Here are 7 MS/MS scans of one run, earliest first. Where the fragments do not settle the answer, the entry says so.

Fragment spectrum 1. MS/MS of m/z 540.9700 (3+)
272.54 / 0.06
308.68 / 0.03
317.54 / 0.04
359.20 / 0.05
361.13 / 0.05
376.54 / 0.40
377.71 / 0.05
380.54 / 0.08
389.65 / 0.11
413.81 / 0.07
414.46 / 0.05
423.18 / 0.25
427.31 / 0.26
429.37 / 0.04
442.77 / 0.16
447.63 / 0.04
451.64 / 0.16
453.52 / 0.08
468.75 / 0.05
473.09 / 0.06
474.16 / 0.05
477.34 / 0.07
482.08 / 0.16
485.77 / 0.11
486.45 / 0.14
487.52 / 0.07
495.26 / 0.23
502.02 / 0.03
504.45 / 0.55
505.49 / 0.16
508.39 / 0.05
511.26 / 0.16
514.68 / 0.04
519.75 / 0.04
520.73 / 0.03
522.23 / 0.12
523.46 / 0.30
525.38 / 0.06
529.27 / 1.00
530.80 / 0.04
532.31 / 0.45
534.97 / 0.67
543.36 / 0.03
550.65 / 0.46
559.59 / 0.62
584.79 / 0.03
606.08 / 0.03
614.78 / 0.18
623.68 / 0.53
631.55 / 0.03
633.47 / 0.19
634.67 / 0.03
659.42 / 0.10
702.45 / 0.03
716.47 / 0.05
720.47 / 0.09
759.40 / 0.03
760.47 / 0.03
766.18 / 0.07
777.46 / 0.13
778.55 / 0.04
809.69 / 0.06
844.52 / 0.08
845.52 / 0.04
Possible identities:
- K[+229.1629]ATEGQGSEQK[+229.1629]: 70%
- [+229.1629]-KATEGQGSEQK[+229.1629]: 25%
These differ only in where the modification sits.
Assignments (top candidate): 376.54 is y1+ +K[+229.1629], 504.45 is y2+ +Q, 633.47 is y3+ +E, 720.47 is y4+ +S, 777.46 is y5+ +G, 389.65 is y5++, 453.52 is y6++ +Q, 482.08 is y7++ +G, 429.37 is b2+ +K[+229.1629]A, 659.42 is b4+ +TE, 716.47 is b5+ +G, 844.52 is b6+ +Q, 423.18 is b6++, 451.64 is b7++ +G, 495.26 is b8++ +S, 559.59 is b9++ +E, 623.68 is b10++ +Q, 702.45 is y4-H2O+, 486.45 is y2-H2O+ or b8-NH3++, 534.97 is prec-H2O+++, 377.71 is y1+ isotope, 505.49 is y2+ isotope, 634.67 is y3+ isotope, 778.55 is y5+ isotope, 845.52 is b6+ isotope

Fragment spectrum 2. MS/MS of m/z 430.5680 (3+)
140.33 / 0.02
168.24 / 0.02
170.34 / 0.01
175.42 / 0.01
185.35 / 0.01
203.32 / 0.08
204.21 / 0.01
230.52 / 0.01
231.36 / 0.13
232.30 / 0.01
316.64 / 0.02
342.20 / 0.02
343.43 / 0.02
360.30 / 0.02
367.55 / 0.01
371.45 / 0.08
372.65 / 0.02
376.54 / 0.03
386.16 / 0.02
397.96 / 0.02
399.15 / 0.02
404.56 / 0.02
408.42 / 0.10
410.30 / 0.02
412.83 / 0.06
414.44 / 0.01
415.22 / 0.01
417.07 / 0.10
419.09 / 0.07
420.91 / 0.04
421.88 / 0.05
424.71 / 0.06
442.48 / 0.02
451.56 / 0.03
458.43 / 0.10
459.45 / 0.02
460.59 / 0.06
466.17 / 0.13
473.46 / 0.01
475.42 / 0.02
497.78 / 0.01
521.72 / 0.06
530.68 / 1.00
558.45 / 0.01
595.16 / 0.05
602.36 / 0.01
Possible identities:
- TEEDK[+229.1629]SPVR: 99%
Assignments: 371.45 is y3+ +PVR, 458.43 is y4+ +S, 466.17 is y6++ +DK[+229.1629], 530.68 is y7++ +E, 595.16 is y8++ +E, 231.36 is b2+ +TE, 417.07 is b5++ +EDK[+229.1629], 460.59 is b6++ +S, 451.56 is b6-H2O++, 203.32 is a2+, 459.45 is y4+ isotope

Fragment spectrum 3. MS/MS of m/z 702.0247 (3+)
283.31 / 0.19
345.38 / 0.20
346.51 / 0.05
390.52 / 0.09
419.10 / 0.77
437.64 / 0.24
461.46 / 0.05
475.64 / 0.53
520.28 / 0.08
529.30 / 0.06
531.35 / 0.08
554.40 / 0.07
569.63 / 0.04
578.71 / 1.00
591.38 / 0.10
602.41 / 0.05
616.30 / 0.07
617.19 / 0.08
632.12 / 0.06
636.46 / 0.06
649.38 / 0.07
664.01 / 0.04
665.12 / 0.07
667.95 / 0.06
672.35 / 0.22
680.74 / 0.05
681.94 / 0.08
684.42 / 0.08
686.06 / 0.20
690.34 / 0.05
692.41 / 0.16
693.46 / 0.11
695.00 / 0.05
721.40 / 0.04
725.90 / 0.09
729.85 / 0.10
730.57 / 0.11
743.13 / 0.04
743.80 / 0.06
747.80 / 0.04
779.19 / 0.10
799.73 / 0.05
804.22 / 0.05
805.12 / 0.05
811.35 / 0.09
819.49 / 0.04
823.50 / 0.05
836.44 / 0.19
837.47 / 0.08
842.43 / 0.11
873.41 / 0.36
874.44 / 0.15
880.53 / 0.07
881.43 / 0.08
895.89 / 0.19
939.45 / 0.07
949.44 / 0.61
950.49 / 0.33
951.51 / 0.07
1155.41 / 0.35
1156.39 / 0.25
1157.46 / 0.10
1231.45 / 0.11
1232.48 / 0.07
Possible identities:
- [+229.1629]-GPP[+15.9949]GPQGLPGQP[+15.9949]GTAGEP[+15.9949]GR: 70%
Assignments: 531.35 is y5+, 873.41 is y9+, 1155.41 is y12+ +PGQ, 578.71 is y12++, 804.22 is y17++, 554.40 is b4+, 779.19 is b6+ +PQ, 836.44 is b7+ +G, 949.44 is b8+ +L, 1231.45 is b11+ +PGQ, 616.30 is b11++, 880.53 is b17++, 692.41 is b13-H2O++, 837.47 is b7+ isotope, 874.44 is y9+ isotope, 950.49 is b8+ isotope, 1156.39 is y12+ isotope, 1232.48 is b11+ isotope

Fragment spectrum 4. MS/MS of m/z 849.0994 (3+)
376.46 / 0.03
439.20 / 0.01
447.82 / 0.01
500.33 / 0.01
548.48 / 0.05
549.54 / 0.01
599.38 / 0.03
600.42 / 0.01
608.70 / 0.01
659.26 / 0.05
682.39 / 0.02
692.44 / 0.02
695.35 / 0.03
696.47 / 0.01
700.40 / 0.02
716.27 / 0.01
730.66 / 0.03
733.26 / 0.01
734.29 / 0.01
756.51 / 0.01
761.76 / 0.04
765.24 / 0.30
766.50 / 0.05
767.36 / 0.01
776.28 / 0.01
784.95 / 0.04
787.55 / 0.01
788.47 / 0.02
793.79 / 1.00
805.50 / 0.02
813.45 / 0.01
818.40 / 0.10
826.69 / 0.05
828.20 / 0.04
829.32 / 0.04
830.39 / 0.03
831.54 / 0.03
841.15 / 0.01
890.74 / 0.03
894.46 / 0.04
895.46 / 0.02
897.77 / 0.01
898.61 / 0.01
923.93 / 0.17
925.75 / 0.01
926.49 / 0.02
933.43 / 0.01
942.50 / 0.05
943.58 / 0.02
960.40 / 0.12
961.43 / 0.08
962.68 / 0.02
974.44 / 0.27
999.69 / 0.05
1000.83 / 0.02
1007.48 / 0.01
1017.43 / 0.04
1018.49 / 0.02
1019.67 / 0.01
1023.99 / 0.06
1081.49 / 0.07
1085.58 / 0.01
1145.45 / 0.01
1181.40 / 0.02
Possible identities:
- LAAEDVTFIGPDTHAIQAM[+15.9949]GDK[+229.1629]: 99%
Assignments: 376.46 is y1+ +K[+229.1629], 548.48 is y3+ +GD, 695.35 is y4+ +M[+15.9949], 766.50 is y5+ +A, 894.46 is y6+ +Q, 765.24 is y12++, 793.79 is y13++ +G, 923.93 is y15++ +FI, 974.44 is y16++ +T, 599.38 is b6+, 960.40 is b9+ +TFI, 1017.43 is b10+ +G, 826.69 is b16++, 890.74 is b17++ +Q, 829.32 is b8-H2O+, 942.50 is b9-H2O+, 549.54 is y3+ isotope, 600.42 is b6+ isotope, 696.47 is y4+ isotope, 767.36 is y5+ isotope, 830.39 is b8-H2O+ isotope, 895.46 is y6+ isotope, 943.58 is b9-H2O+ isotope, 961.43 is b9+ isotope, 1018.49 is b10+ isotope

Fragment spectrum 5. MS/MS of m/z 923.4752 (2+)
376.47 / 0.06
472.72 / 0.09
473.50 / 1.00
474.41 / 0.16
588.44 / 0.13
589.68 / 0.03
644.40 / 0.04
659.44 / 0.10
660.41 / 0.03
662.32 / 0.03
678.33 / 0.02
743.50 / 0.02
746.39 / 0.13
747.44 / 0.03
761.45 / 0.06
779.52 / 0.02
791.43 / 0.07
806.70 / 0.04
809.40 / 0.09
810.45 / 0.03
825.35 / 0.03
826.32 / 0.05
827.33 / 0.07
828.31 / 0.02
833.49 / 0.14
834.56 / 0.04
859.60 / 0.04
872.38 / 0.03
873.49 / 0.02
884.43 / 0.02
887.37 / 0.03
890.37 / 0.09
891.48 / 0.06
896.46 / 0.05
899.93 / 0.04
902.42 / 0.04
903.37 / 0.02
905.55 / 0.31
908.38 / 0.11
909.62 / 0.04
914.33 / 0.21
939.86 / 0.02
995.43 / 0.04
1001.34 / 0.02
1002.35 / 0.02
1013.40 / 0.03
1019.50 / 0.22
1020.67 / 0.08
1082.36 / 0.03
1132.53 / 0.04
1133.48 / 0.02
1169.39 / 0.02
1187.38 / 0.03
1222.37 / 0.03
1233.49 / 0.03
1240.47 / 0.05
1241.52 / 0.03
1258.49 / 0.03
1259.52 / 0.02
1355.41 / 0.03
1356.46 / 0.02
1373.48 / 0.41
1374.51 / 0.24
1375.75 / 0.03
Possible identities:
- FSFSGSTLVSSSADPK[+229.1629]: 99%
Assignments: 376.47 is y1+ +K[+229.1629], 473.50 is y2+ +P, 588.44 is y3+ +D, 659.44 is y4+ +A, 746.39 is y5+ +S, 833.49 is y6+ +S, 1019.50 is y8+ +VS, 1132.53 is y9+ +L, 827.33 is b8+, 1013.40 is b10+ +VS, 1258.49 is b13+ +SSA, 1373.48 is b14+ +D, 902.42 is y7-H2O+, 809.40 is b8-H2O+, 908.38 is b9-H2O+, 995.43 is b10-H2O+, 1240.47 is b13-H2O+, 914.33 is prec-H2O++, 474.41 is y2+ isotope, 660.41 is y4+ isotope, 747.44 is y5+ isotope, 810.45 is b8-H2O+ isotope, 828.31 is b8+ isotope, 834.56 is y6+ isotope, 1020.67 is y8+ isotope, 1133.48 is y9+ isotope, 1241.52 is b13-H2O+ isotope, 1259.52 is b13+ isotope, 1374.51 is b14+ isotope

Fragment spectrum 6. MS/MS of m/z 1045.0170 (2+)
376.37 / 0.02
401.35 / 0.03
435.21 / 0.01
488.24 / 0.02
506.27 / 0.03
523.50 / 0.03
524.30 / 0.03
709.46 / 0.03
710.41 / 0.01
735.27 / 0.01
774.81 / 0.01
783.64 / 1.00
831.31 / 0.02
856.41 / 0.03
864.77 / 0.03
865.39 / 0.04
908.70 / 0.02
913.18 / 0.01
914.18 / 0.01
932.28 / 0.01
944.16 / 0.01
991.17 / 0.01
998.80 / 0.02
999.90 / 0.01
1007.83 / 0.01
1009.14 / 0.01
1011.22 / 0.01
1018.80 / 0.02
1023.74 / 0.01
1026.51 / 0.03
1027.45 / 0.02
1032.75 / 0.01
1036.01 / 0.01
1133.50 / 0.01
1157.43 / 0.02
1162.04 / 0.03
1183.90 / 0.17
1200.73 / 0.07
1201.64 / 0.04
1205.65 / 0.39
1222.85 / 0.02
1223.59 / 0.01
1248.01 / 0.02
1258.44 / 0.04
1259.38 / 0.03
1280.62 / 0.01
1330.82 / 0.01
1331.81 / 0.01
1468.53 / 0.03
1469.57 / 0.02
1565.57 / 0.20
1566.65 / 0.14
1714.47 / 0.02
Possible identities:
- SDASYPPITDWFWFK[+229.1629]: 99%
Assignments: 523.50 is y2+ +FK[+229.1629], 709.46 is y3+ +W, 856.41 is y4+ +F, 1258.44 is y7+ +TDW, 1468.53 is y9+ +PI, 1565.57 is y10+ +P, 783.64 is y10++, 865.39 is y11++ +Y, 908.70 is y12++ +S, 524.30 is b5+, 710.41 is y3+ isotope, 1259.38 is y7+ isotope, 1469.57 is y9+ isotope

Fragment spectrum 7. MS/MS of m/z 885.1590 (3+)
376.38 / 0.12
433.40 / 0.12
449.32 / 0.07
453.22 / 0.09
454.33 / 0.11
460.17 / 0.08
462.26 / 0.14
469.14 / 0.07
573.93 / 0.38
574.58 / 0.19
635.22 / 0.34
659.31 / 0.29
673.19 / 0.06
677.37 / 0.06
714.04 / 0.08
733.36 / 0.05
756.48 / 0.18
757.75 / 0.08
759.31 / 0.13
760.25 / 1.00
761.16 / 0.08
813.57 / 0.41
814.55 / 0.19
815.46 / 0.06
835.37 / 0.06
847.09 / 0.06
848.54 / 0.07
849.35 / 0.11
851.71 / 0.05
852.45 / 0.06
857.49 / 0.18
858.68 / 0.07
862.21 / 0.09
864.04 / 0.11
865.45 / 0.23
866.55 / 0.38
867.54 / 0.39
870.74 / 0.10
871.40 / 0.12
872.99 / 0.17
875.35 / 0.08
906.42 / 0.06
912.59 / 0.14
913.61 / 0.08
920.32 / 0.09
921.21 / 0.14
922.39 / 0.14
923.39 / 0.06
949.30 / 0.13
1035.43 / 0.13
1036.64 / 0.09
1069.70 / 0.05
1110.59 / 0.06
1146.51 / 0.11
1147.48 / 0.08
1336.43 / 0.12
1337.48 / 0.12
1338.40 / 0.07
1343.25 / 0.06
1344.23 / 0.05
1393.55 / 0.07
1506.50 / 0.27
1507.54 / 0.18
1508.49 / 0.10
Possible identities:
- [+229.1629]-YDWLDIWDGIPHVGPLIGK[+229.1629] as its M+1 isotope: 99%
Assignments: 376.38 is y1+ +K[+229.1629], 433.40 is y2+ +G, 659.31 is y4+ +LI, 756.48 is y5+ +P, 813.57 is y6+ +G, 912.59 is y7+ +V, 1146.51 is y9+ +PH, 573.93 is y9++, 1035.43 is b6+, 1336.43 is b8+ +WD, 1393.55 is b9+ +G, 1506.50 is b10+ +I, 871.40 is b12++ +PH, 920.32 is b13++ +V, 949.30 is b14++ +G, 1110.59 is b17++ +PLI, 814.55 is y6+ isotope, 913.61 is y7+ isotope, 1147.48 is y9+ isotope, 1337.48 is b8+ isotope, 1507.54 is b10+ isotope

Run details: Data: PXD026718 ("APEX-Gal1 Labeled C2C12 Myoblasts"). The sample was sourced from Mus musculus. Sample details: strain: C2C12; material: myoblast cells; treatment: APEX-galectin-1 proximity labeling; extract: streptavidin enrichment of biotinylated proteins. enzyme=trypsin. Setup: Orbitrap Fusion, CID. The fragment scans are low resolution (about ±0.5 m/z).